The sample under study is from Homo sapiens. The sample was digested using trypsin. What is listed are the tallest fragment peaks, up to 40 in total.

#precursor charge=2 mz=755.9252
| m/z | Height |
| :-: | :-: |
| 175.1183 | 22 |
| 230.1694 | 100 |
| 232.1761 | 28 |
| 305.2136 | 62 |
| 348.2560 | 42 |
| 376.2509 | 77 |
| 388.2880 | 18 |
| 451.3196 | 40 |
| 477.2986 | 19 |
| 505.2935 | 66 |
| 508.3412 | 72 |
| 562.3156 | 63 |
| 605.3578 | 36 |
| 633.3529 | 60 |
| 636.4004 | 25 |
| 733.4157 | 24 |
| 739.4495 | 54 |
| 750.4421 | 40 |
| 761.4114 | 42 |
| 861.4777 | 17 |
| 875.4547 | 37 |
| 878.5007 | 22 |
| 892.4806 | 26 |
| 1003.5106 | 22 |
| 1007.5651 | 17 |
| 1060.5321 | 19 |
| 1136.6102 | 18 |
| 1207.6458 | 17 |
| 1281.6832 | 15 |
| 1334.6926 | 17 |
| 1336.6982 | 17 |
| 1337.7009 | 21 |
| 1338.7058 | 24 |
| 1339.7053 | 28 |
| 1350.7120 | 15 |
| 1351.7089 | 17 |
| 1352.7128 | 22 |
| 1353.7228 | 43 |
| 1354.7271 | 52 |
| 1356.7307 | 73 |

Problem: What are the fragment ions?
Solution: 451.32 y1 +K[+304.2071], 508.34 y2 +G, 636.40 y3 +Q, 750.44 y4 +N, 878.50 y5 +Q, 376.25 b1 +[+304.2071]-A, 505.29 b2 +E, 562.32 b3 +G, 633.35 b4 +A, 761.41 b5 +Q, 875.45 b6 +N, 1003.51 b7 +Q, 1060.53 b8 +G, 733.42 y4-NH3, 861.48 y5-NH3, 348.26 a1, 477.30 a2, 605.36 a4, 305.21 tag ion

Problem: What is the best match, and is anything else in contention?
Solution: [+304.2071]-AEGAQNQGK[+304.2071]
Estimated probability: 0.99

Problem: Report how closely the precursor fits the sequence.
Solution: Referenced to the computed m/z of 755.9271, the error is -2.5 ppm.

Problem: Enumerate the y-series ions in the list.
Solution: y1, y2, y3, y4 and y5.

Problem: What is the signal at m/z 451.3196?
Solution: Ion y1 is the peak at m/z 451.3196: the last residue (K), charge 1+.

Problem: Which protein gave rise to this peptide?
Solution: Ribosome-binding protein 1 (RRBP1, Q9P2E9), residues 262 to 270.